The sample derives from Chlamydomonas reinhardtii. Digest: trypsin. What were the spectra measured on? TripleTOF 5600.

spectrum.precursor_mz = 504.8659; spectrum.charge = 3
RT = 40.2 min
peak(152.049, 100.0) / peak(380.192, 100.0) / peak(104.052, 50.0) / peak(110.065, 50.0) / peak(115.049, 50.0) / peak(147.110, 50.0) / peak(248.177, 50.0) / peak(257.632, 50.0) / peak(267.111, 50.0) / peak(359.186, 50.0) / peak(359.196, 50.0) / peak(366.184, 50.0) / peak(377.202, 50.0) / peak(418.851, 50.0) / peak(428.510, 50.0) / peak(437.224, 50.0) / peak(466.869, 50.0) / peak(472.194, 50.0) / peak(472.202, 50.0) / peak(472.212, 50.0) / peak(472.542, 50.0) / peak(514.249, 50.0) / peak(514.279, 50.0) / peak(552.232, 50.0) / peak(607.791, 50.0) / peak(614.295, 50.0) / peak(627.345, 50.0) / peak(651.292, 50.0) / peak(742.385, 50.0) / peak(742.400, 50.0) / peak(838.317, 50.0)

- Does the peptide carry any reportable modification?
  Yes, this peptide has phosphorylation on S3.

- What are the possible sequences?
  #1 GGS[+79.9663]QDDMDIHETK	almost certain, 99%

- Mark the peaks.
    104.052 Imm-M
  115.049 b2
  147.110 y1
  257.632 y4++
  359.196 y3-H2O
  377.202 y3
  380.192 internal IHE
  472.202 prec-H3PO4+++
  514.249 y4
  552.232 y9++
  627.345 y5
  742.385 y6

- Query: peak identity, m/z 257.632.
  The ion at m/z 257.632 is y4++, corresponding to the last 4 residues (HETK), charge 2+.

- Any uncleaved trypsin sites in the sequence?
  Missed sites: 0.